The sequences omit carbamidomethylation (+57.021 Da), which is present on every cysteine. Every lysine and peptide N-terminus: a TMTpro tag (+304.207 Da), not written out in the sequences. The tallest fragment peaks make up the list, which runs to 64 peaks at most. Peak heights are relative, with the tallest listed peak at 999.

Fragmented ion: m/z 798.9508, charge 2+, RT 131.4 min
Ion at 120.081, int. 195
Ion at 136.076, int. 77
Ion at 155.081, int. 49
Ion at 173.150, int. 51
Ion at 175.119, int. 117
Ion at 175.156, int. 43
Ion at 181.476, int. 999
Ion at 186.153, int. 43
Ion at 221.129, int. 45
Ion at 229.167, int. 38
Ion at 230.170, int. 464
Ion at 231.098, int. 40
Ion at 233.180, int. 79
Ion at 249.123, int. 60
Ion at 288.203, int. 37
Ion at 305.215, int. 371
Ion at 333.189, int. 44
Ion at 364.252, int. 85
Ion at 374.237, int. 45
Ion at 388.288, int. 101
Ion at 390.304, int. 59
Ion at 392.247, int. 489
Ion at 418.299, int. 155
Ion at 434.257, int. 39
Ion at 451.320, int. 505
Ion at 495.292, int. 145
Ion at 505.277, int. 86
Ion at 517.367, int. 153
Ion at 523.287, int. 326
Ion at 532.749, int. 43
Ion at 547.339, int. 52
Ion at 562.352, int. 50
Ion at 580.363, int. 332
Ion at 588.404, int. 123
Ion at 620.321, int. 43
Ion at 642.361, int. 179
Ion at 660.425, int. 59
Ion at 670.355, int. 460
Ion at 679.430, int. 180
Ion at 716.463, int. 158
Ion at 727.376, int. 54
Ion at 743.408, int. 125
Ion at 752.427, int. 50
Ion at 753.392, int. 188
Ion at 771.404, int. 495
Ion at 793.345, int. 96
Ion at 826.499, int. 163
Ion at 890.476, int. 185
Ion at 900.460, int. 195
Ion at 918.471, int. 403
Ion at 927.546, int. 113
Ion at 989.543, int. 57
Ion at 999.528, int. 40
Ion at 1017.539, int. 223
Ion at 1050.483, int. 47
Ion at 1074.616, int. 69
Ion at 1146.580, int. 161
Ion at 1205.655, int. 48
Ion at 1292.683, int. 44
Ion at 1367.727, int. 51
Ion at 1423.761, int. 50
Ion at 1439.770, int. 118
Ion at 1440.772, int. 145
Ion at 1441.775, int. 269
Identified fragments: 120.081 -> F immonium; 221.129 -> FT-CO internal; 249.123 -> FT internal; 305.215 -> intact tag; 364.252 -> a1; 392.247 -> b1; 451.320 -> y1; 495.292 -> a2; 505.277 -> b2-H2O; 523.287 -> b2; 562.352 -> y2-H2O; 580.363 -> y2; 642.361 -> a3; 670.355 -> b3; 679.430 -> y3; 743.408 -> a4; 753.392 -> b4-H2O; 771.404 -> b4; 826.499 -> y4; 890.476 -> a5; 900.460 -> b5-H2O; 918.471 -> b5; 927.546 -> y5; 989.543 -> a6; 999.528 -> b6-H2O; 1017.539 -> b6; 1074.616 -> y6; 1146.580 -> b7; 1205.655 -> y7
Candidate peptides:
#1 SMFTFVEK (0.99)
Mods: only the fixed ones
Chemical formula: C62[13C]14H119N11[15N]4O19S
Bond coverage: 7 of 7
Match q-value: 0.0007
Measured neutral mass: 1595.887 Da
Order not fixed by the main ion series: none

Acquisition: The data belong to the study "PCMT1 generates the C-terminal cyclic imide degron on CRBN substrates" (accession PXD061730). The study's record names Homo sapiens and Mus musculus. The study tests whether the enzyme PCMT1 forms the C-terminal cyclic imide degron recognised by cereblon (CRBN), and how PCMT1 and CRBN regulate substrates such as GLUL and PPA1. The deposited runs are high-pH fractions of one TMT-multiplexed proteome of hippocampus from wild-type and Crbn knockout mice, with 4 mice per genotype. Cleaved with trypsin. The peptide ions were fragmented by HCD; the mass spectrometer was Orbitrap Eclipse.